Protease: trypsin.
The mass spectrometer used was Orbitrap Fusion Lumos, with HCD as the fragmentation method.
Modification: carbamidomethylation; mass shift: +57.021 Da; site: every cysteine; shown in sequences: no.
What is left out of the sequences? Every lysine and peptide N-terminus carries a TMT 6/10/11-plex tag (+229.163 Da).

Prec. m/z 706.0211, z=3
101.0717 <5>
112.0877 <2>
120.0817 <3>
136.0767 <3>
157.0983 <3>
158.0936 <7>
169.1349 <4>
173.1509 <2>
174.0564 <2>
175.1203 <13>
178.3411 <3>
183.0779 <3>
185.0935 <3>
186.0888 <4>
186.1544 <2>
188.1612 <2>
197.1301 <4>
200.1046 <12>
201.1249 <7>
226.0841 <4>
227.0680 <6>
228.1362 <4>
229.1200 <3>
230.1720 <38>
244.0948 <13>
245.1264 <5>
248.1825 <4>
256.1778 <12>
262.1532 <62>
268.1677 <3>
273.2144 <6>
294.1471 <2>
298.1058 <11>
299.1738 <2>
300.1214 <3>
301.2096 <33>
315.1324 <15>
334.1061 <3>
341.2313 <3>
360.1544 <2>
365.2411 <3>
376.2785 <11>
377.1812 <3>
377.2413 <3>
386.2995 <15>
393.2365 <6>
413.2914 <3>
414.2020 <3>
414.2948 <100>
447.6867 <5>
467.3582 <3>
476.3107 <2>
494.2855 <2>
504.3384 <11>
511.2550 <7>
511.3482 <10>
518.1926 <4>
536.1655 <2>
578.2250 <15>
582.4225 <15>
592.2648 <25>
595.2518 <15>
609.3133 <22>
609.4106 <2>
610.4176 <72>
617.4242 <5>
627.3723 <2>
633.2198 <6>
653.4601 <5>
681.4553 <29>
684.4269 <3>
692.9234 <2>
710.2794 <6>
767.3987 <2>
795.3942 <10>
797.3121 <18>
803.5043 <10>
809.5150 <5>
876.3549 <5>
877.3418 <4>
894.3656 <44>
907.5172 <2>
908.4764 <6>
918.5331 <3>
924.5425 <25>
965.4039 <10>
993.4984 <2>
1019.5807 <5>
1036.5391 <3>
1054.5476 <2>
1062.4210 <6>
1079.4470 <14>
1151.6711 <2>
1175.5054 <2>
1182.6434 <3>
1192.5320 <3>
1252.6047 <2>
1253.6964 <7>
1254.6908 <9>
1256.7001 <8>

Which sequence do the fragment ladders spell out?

At charge 3+, a precursor m/z of 706.0211 gives a neutral mass of 2115.041 Da.

From the C-terminus, the y series, with water plus one proton (19.018) as its origin:
y1 175.1203: +156.1025 = R
y2 262.1532: +87.0329 = S
y3 377.1812: +115.0280 = D
y ion 595.2518: +218.0706 = possibly A + M(+15.99), or M + S (order not shown)
y ion 710.2794: +115.0276 = D
y ion 797.3121: +87.0327 = S
y ion 894.3656: +97.0535 = P
y ion 965.4039: +71.0383 = A
y ion 1079.4470: +114.0431 = N
y ion 1192.5320: +113.0850 = L/I
Final y -> MH+: 923.52 = an unread stretch

Stepping through the b ions from the N-terminus, beginning from a proton (1.007):
b1 301.2096: +300.2023 = A with the terminal +229.16
b2 414.2948: +113.0852 = L/I
b3 511.3482: +97.0534 = P
b4 610.4176: +99.0694 = V
b5 681.4553: +71.0377 = A
b6 809.5150: +128.0597 = Q
b7 924.5425: +115.0275 = D
b9 1151.6711: +227.1286 = possibly A + R, or L/I + N, or Q + V (order not shown)

Partial sequence: ALPVAQDLNAPSD(218.0706 Da)DSR. L = Leu or Ile.

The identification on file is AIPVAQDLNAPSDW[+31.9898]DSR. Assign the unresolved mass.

218.0706: W[+31.9898], 218.069 by calculation
Whole peptide: calculated 2115.044 Da, measured 2115.041.

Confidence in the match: good
What each peak is: 175.1203 (y1), 262.1532 (y2), 377.1812 (y3), 595.2518 (y4), 710.2794 (y5), 797.3121 (y6), 894.3656 (y7), 447.6867 (y7^2), 965.4039 (y8), 1079.4470 (y9), 1192.5320 (y10), 301.2096 (b1), 414.2948 (b2), 511.3482 (b3), 610.4176 (b4), 681.4553 (b5), 809.5150 (b6), 924.5425 (b7), 1151.6711 (b9), 158.0936 (y1-NH3), 245.1264 (y2-NH3), 360.1544 (y3-NH3), 578.2250 (y4-NH3), 876.3549 (y7-H2O), 877.3418 (y7-NH3), 1062.4210 (y9-NH3), 1175.5054 (y10-NH3), 907.5172 (b7-NH3), 273.2144 (a1), 386.2995 (a2), 582.4225 (a4), 653.4601 (a5), 157.0983 (int. PS-CO), 169.1349 (int. PV-CO), 185.0935 (int. PS), 186.0888 (int. NA), 197.1301 (int. PV), 200.1046 (int. AQ), 201.1249 (int. DL-CO), 228.1362 (int. LN), 229.1200 (int. DL), 244.0948 (int. QD), 268.1677 (int. PVA), 299.1738 (int. VAQ), 300.1214 (int. PSD), 315.1324 (int. AQD), 334.1061 (int. DW[+31.9898]), 414.2020 (int. VAQD), 511.2550 (int. PVAQD), 518.1926 (int. PSDW[+31.9898]), 536.1655 (int. SDW[+31.9898]D), 633.2198 (int. PSDW[+31.9898]D), 101.0717 (Q immonium), 112.0877 (R-NH3 immonium), 230.1720 (intact tag)